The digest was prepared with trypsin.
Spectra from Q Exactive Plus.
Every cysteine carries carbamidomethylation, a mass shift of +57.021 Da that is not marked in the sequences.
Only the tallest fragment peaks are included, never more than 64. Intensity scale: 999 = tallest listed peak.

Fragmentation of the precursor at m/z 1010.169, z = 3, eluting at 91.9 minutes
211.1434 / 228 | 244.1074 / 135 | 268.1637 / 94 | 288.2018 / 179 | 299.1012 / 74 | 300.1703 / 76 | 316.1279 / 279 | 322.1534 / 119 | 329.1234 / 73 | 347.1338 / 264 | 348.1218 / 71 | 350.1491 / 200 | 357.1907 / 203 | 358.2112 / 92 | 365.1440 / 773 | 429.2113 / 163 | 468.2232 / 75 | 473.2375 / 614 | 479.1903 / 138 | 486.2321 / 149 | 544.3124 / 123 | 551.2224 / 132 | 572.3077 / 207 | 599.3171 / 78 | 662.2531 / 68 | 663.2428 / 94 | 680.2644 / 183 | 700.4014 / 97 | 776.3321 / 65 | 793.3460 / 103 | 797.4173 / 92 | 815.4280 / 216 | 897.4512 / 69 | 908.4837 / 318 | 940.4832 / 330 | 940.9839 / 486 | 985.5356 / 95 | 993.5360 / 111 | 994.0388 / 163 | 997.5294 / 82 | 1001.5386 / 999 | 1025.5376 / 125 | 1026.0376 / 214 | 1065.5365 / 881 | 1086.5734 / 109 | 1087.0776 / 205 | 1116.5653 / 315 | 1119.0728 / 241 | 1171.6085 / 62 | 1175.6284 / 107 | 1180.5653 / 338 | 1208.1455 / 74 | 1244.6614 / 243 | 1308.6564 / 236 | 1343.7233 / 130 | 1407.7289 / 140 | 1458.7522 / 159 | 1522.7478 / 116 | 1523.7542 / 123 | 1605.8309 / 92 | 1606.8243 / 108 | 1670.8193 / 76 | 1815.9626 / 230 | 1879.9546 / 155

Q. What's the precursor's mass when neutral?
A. 3027.485 Da, i.e. (m/z − 1.00728) × 3.

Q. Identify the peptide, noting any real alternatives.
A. NSYWELWGLPLFDVKDPASVM[Oxidation]FELR
Chance of being right: 99%

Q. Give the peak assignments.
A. 1001.5386 = y9-CH4SO, 1065.5365 = y9, 365.1440 = b3, 473.2375 = internal PLFD, 940.9839 = y16²⁺ M+1, 1180.5653 = y10, 940.4832 = y16²⁺, 908.4837 = y16-CH4SO²⁺, 1116.5653 = y10-CH4SO, 347.1338 = b3-H2O, 1244.6614 = y11-CH4SO, 1308.6564 = y11, 1815.9626 = y16-CH4SO, 1026.0376 = y18²⁺ M+1, 572.3077 = internal PLFDV, 357.1907 = internal LWG, 680.2644 = b5, 288.2018 = y2, 994.0388 = y18-CH4SO²⁺ M+1, 429.2113 = internal WEL, 1458.7522 = y13-CH4SO, 1879.9546 = y16, 486.2321 = internal ELWG, 1407.7289 = y12, 479.1903 = internal YWE, 551.2224 = b4, 1343.7233 = y12-CH4SO, 1025.5376 = y18²⁺, 1523.7542 = y13 M+1, 1522.7478 = y13, 993.5360 = y18-CH4SO²⁺, 1606.8243 = y14-CH4SO M+1, 793.3460 = b6, 700.4014 = internal PLFDVK, 268.1637 = internal GLP, 663.2428 = b5-NH3, 1605.8309 = y14-CH4SO, 358.2112 = internal PLF, 348.1218 = b3-NH3, 897.4512 = y7, 662.2531 = b5-H2O